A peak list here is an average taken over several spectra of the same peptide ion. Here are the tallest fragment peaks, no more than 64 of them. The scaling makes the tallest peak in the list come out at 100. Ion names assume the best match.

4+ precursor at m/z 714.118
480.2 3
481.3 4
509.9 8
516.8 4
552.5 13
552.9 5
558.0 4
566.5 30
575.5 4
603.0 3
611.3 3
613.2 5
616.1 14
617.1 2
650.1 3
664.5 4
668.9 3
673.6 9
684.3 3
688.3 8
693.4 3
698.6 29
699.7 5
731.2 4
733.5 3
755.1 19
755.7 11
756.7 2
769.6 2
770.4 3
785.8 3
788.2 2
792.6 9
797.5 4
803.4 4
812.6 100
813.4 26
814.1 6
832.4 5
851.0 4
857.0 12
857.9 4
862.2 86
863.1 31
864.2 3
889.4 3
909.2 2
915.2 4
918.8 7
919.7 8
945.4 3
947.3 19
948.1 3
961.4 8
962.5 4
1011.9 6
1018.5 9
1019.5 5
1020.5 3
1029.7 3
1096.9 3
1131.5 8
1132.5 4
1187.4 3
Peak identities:
mz,ion
611.3,y(5)
797.5,y(6)
755.1,y(12) 2+
812.6,y(13) 2+
862.2,y(14) 2+
947.3,y(16) 2+
857.0,y(23) 3+
480.2,b(4)
832.4,b(8)
961.4,b(9)
1018.5,b(10)
509.9,b(10) 2+
1131.5,b(11)
566.5,b(11) 2+
616.1,b(12) 2+
673.6,b(13) 2+
698.6,y(18) 3+ or y(11) 2+
962.5,b(9) iso1
1019.5,b(10) iso1
1132.5,b(11) iso1
Proposed peptide: VWGHPSPAEGLVDLPLIC[+57.0215]DWPNRPK
Conf.: 0.99
Formula: C131H197N35O35S | Calculated mass: 2852.4432 Da | Bonds covered: 10 of 24 | Protein match: Dual-specificity RNA pseudouridine synthase RluA (rluA, P0AA37) | Organism: Escherichia coli | Residues whose order the peaks leave open: V1-W2, G3-H4, P5-A8, L14-D19, P21-K25

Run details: The origin of the sample is Escherichia coli. Fragmentation was carried out by CID. Fragments were measured at unit resolution, so match them within 0.5 m/z.